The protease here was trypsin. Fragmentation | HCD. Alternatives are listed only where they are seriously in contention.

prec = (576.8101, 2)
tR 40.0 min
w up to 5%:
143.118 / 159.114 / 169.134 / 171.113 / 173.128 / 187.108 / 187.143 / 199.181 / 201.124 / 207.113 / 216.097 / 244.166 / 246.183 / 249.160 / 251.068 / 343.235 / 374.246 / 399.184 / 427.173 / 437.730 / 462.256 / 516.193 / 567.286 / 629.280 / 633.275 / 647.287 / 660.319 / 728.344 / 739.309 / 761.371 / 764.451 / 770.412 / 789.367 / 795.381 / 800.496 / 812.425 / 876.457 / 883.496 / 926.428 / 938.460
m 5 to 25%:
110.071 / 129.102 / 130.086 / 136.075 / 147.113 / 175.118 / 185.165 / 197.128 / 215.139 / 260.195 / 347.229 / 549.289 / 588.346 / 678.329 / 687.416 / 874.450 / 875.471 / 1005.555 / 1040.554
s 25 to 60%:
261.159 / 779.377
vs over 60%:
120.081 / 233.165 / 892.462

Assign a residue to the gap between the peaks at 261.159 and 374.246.
The peaks are 113.087 apart, matching leucine or isoleucine (L/I) with residue mass 113.084.

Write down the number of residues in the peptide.
The peptide is 10 residues long.

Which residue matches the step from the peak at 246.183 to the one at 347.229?
The separation is 101.046, consistent with threonine (T) at residue mass 101.048.

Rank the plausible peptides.
FILTESDTVK (99%)

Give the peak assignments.
immonium F (120.08) | y1-H2O (129.10) | y1-NH3 (130.09) | y1 (147.11) | int(TV-CO) (173.13) | int(LT-CO) (187.14) | int(LT-H2O) (197.13) | int(TV) (201.12) | int(LT) (215.14) | a2 (233.17) | y2 (246.18) | b2 (261.16) | y3 (347.23) | b3 (374.25) | y8-H2O++ (437.73) | y4 (462.26) | y5 (549.29) | y6-H2O (660.32) | y6 (678.33) | y7-H2O (761.37) | y7 (779.38) | y8-H2O (874.45) | y8 (892.46) | y9 (1005.56)